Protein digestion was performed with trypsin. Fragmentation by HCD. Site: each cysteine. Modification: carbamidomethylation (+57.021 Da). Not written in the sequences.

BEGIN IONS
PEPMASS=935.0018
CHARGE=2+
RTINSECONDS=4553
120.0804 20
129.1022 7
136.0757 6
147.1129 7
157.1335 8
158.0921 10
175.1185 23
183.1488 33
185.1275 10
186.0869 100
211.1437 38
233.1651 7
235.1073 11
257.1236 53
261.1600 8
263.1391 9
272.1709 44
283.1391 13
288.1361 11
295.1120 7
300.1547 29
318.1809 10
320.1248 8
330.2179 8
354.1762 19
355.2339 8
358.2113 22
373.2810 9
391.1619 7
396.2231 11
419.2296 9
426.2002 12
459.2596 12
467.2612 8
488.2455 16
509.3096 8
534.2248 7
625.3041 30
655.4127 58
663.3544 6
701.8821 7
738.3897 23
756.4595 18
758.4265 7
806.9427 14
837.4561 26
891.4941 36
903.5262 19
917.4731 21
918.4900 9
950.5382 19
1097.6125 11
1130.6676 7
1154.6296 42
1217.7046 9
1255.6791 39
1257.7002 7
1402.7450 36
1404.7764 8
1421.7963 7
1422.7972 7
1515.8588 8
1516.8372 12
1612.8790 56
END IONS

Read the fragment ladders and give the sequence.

At charge 2+, a precursor m/z of 935.0018 gives a neutral mass of 1867.989 Da.

y series (read from the C-terminus; start 19.018, water plus a proton):
y1 175.1185: +156.1007 = R
y2 272.1709: +97.0524 = P
y4 488.2455: +216.0746 = possibly D + T, or E + S (order not shown)
y5 625.3041: +137.0586 = H
y6 738.3897: +113.0856 = L/I
y7 837.4561: +99.0664 = V
y8 950.5382: +113.0821 = L/I
y9 1097.6125: +147.0743 = F
y10 1154.6296: +57.0171 = G
y11 1255.6791: +101.0495 = T
y12 1402.7450: +147.0659 = F
y14 1612.8790: +210.1340 = possibly L/I + P (order not shown)
From the final y ion to the full peptide (MH+): 256.12 = a mass that would fit Q + Q

b ions in order from the N-terminus, measured from a proton (1.007):
b2 186.0869: +185.0796 = possibly A + N, or G + Q (order not shown)
b3 257.1236: +71.0367 = A
b4 354.1762: +97.0526 = P
b5 467.2612: +113.0850 = L/I

The steps fix <185.0796>APLFTGFLVLH<216.0746>PR, where a mass stands for residues that they leave open. Mass does not tell L from I, so L stands for either.

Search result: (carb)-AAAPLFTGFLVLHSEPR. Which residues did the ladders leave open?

(carb)-AA weighs 185.080, for the gap of 185.0796.
SE weighs 216.075, for the gap of 216.0746.
The whole peptide comes to 1867.994 Da, against 1867.989 measured.

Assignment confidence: 99%
Annotated peaks: F immonium at 120.0804, a2 at 158.0921, y1 at 175.1185, internal PL-CO at 183.1488, b2 at 186.0869, internal PL at 211.1437, internal LF-CO at 233.1651, b3 at 257.1236, internal LF at 261.1600, y2 at 272.1709, internal GFL at 318.1809, b4 at 354.1762, internal PLF at 358.2113, internal LFTG at 419.2296, internal PLFT at 459.2596, b5 at 467.2612, y4 at 488.2455, y5 at 625.3041, y12++ at 701.8821, y6 at 738.3897, y14++ at 806.9427, y7 at 837.4561, y8 at 950.5382, y9 at 1097.6125, y10 at 1154.6296, y11 at 1255.6791, y12 at 1402.7450, y14 at 1612.8790